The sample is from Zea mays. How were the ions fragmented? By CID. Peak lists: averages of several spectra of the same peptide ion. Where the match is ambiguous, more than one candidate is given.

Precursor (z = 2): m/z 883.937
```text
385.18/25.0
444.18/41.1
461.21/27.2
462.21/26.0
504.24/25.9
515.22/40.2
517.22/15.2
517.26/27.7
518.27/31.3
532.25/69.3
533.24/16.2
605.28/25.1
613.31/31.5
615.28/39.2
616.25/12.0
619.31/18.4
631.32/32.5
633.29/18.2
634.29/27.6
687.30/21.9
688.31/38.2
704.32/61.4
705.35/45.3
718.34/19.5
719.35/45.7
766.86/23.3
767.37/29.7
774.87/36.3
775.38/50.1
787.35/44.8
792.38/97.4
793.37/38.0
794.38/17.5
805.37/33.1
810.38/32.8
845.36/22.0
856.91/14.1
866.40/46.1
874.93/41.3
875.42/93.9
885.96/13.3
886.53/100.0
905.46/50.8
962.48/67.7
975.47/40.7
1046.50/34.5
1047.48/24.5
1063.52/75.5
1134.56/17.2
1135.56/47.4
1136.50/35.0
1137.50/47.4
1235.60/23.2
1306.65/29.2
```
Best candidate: FAGANATATGLSSTNQQK
Probability correct: 0.99
Modified residues: none
Share of listed intensity explained: 66%
Bonds covered: 11 of 17
Order not shown by the fragments: G3-N5, S13-T14, N15-K18
Annotated peaks: [(517.26, "y4"), (705.35, "y6"), (792.38, "y7"), (905.46, "y8"), (962.48, "y9"), (1063.52, "y10"), (1134.56, "y11"), (1235.60, "y12"), (1306.65, "y13"), (774.87, "y16^2"), (810.38, "y17^2"), (461.21, "b5"), (532.25, "b6"), (633.29, "b7"), (704.32, "b8"), (805.37, "b9"), (975.47, "b11"), (688.31, "y6-NH3"), (1046.50, "y10-NH3"), (444.18, "b5-NH3"), (515.22, "b6-NH3"), (615.28, "b7-H2O"), (616.25, "b7-NH3"), (687.30, "b8-NH3"), (787.35, "b9-H2O"), (845.36, "b10-NH3"), (504.24, "a6"), (874.93, "parent-H2O^2"), (875.42, "parent-NH3^2"), (533.24, "b6 M+1"), (775.38, "y16^2 M+1"), (793.37, "y7 M+1"), (794.38, "y7 M+2")]